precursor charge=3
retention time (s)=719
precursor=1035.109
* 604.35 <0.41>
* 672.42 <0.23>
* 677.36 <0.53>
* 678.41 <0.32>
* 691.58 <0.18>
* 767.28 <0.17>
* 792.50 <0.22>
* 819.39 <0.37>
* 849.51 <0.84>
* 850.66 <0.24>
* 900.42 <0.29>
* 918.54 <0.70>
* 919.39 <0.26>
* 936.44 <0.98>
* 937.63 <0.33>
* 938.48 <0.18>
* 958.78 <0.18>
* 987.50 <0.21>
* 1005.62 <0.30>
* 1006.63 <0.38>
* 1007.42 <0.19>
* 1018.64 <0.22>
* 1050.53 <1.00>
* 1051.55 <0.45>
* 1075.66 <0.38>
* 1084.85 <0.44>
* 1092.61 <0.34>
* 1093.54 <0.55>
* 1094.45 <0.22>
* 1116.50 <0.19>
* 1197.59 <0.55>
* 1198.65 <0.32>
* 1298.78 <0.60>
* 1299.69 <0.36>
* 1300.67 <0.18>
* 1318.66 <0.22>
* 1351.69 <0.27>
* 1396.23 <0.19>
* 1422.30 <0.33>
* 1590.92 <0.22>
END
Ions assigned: 604.35 b6 | 677.36 y7 | 792.50 y8 | 819.39 b8 | 849.51 y9 | 850.66 y9 13C | 900.42 b9-H2O | 918.54 b9 | 919.39 b9 13C | 936.44 y10 | 937.63 y10 13C | 987.50 b10-H2O | 1005.62 b10 | 1006.63 y19++ | 1018.64 b19-H2O++ | 1050.53 y11 | 1051.55 y11 13C | 1084.85 b20++ | 1092.61 b11 | 1093.54 y21++ | 1197.59 y12 | 1198.65 y12 13C | 1298.78 y13 | 1299.69 y13 13C | 1318.66 b13 | 1351.69 y26++
Peptide: AGWSDSSQVSSPERDSETFNSGDSGVGDSR - firm
Chemical formula: C124H187N39O55
Monoisotopic mass: 3102.3035 Da
Share of listed intensity explained: 78%
Backbone bonds with an ion: 14 of 29
From protein: Caprin family member 2 (Caprin2, A0ABK0M449)
Residues: 931-960
Observed mass: 3102.305 Da
Order taken from the database: A1-S4, D5-S6, S7-Q8, P12-E13, R14-E17, S24-R30

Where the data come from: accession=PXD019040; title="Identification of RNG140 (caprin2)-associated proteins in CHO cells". Species of origin: Rattus norvegicus. The sample: strain: CHO; material: cells; genotype: stable expression of RNG140-GFP; treatment: anti-GFP immunoprecipitation; extract: immunoprecipitate, in-gel trypsin digest. The sample was digested using trypsin. The experiment used LTQ Orbitrap Elite as its mass spectrometer. Fragment masses are of low resolution, good to about 0.5 m/z.